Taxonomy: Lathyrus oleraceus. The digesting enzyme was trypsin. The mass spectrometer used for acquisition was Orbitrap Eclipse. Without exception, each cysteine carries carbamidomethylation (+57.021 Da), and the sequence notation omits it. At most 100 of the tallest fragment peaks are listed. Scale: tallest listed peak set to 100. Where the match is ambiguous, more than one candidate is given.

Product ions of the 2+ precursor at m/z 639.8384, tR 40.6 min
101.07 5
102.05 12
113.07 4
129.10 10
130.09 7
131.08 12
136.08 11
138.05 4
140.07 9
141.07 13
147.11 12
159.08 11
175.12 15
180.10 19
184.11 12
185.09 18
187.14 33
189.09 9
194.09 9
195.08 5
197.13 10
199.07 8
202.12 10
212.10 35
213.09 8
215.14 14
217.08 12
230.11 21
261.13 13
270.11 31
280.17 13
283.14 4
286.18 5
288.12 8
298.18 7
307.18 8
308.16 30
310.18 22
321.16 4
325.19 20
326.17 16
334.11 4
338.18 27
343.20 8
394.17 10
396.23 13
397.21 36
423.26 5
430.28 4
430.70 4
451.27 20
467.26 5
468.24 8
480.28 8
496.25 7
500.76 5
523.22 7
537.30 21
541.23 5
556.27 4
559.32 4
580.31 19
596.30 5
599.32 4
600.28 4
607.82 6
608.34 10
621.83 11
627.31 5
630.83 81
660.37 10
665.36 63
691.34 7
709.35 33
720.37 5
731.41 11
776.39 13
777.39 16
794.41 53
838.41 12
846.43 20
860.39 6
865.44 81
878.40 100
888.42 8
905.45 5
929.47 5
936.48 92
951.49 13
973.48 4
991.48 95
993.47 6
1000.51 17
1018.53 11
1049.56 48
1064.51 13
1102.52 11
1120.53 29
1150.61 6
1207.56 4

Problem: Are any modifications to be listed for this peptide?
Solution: Negative.

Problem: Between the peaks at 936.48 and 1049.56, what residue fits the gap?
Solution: Between the peaks lies a gap of 113.08, matching leucine or isoleucine (L/I), for which the residue mass is 113.08.

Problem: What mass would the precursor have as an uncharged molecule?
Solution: In daltons, 1277.662, from (m/z − 1.00728) × 2.

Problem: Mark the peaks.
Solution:
147.11	y1+
310.18	y2+
423.26	y3+
480.28	y4+
537.30	y5+
608.34	y6+
665.36	y7+
794.41	y8+
865.44	y9+
936.48	y10+
1049.56	y11+
1150.61	y12+
230.11	b2+
343.20	b3+
129.10	y1-H2O+
130.09	y1-NH3+
776.39	y8-H2O+
212.10	b2-H2O+
213.09	b2-NH3+
325.19	b3-H2O+
326.17	b3-NH3+
396.23	b4-H2O+
397.21	b4-NH3+
467.26	b5-H2O+
468.24	b5-NH3+
596.30	b6-H2O+
838.41	b10-H2O+
951.49	b11-H2O+
101.07	a1+
202.12	a2+
630.83	precursor-H2O++
187.14	internal TI-CO
197.13	internal TI-H2O
215.14	internal TI
286.18	internal TIA
102.05	immonium E
136.08	immonium Y

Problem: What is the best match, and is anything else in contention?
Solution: QTIAAEGAGGLYK
Est. probability: 99%

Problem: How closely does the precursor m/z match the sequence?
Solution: m/z calculated: 639.8381. Resulting error: +0.5 ppm.